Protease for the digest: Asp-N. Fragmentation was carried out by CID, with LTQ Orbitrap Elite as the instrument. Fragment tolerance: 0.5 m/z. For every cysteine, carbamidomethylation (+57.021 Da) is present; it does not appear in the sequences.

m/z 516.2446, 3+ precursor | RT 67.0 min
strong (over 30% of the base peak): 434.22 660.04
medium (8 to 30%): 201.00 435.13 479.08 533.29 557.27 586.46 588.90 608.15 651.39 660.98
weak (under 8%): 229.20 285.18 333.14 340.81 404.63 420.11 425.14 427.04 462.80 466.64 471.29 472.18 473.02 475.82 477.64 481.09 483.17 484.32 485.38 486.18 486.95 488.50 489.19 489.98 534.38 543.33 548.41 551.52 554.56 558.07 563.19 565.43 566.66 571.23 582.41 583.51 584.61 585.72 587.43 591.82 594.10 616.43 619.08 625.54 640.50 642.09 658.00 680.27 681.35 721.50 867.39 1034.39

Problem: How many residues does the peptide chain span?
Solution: The peptide has 13 residues.

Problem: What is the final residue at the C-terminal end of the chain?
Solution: E (glutamate).

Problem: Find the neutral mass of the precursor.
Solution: Multiplying (m/z − 1.00728) by 3 gives a neutral mass of 1545.712 Da.

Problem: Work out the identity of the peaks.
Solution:
m/z 333.14: y3 +GKE
m/z 434.22: y4 +T
m/z 533.29: y5 +V
m/z 680.27: y6 +M[Oxidation]
m/z 340.81: y6 2+
m/z 1034.39: y9 +PEQ
m/z 586.46: y10 2+ +H
m/z 660.04: y11 2+ +F
m/z 229.20: b2 +DL
m/z 867.39: b7
m/z 557.27: b9 2+ +M[Oxidation]V
m/z 608.15: b10 2+ +T
m/z 201.00: a2
m/z 435.13: y4 M+1
m/z 534.38: y5 M+1

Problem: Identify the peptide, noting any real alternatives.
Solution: DLFHPEQM[Oxidation]VTGKE
Estimated probability: 99%
Next best: none found

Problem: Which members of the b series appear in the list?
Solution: b2, b7, b9 and b10.

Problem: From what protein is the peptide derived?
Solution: Tubulin alpha-1 chain (nda2, P04688), residues 89 to 101.

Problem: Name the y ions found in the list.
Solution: y3, y4, y5, y6, y9, y10 and y11.

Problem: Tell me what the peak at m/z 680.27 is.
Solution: m/z 680.27 = y6; the last 6 residues (MVTGKE), charge 1+.